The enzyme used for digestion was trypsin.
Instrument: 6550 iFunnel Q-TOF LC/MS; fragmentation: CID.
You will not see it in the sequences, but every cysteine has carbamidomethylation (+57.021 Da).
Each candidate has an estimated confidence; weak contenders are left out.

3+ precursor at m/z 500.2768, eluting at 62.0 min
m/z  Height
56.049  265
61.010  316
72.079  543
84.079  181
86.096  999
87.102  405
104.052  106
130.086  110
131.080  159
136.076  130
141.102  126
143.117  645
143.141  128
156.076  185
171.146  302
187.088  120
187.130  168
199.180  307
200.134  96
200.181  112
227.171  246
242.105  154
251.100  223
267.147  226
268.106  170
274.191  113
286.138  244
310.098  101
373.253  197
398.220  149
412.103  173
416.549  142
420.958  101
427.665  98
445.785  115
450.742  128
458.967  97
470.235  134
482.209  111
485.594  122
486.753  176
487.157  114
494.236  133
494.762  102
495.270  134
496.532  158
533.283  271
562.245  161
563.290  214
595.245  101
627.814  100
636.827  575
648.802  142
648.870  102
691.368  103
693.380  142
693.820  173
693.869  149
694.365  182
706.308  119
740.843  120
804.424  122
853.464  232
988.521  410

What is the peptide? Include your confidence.
  IIFHPSTGLCVVR, 0.99

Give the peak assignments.
- y2, 274.191
- y3, 373.253
- y3^2, 187.130
- y4, 533.283
- y4^2, 267.147
- y7, 804.424
- y9, 988.521
- y9^2, 494.762
- y10^2, 563.290
- y11^2, 636.827
- y12^2, 693.380
- b2, 227.171
- b8, 853.464
- y11-18^2, 627.814
- a2, 199.180
- internal PST, 286.138
- internal IFHP, 495.270
- immonium V, 72.079
- immonium L/I, 86.096
- a2 13C, 200.181